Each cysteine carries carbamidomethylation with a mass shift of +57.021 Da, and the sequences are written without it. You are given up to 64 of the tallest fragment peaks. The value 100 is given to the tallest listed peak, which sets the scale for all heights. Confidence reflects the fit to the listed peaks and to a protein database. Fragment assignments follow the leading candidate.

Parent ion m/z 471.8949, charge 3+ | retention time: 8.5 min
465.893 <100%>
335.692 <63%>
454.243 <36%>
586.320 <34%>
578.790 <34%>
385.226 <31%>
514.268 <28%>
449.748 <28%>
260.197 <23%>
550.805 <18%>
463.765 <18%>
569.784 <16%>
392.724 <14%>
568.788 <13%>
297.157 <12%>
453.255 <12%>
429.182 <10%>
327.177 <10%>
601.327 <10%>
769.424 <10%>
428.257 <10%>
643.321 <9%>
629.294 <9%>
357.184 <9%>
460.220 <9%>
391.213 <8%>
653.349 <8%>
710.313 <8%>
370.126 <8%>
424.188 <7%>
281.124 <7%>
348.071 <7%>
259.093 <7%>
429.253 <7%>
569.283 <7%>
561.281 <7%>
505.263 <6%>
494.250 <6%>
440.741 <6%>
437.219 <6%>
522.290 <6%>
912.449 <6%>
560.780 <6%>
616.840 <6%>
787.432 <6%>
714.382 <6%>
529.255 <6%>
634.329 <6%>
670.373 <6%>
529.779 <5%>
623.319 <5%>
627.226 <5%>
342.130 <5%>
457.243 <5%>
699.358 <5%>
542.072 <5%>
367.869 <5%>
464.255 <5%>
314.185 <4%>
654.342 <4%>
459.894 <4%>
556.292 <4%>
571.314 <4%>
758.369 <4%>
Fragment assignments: y6 (670.373); y6^2 (335.692); y7^2 (385.226); y8^2 (449.748); y9^2 (514.268); y10^2 (578.790); y5-17 (556.292); y6-17 (653.349); y6-17^2 (327.177); y8-18^2 (440.741); y9-18^2 (505.263); y10-18^2 (569.784); b3-17 (370.126); b5-18 (627.226); p-18^3 (465.893); internal EE (259.093)
Match: QEEEEVPGANRR
Reliability: 99%
Elemental formula: C56H92N20O23 | Error: -1.1 ppm | Explained intensity: 45% | Backbone bonds with an ion: 5 of 11 | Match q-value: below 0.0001 | Protein match: DNA 3'-5' helicase (MXAN_1992, Q1DAU6) | Position in protein: 543-554 | Neutral mass: 1412.663 Da

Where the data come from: Material from Myxococcus xanthus DK 1622 was analysed. Sample details: strain: DK1622 background; material: cells. Proteolysis was carried out with trypsin. For these measurements the instrument was Orbitrap Exploris 480 and fragmentation was done by HCD.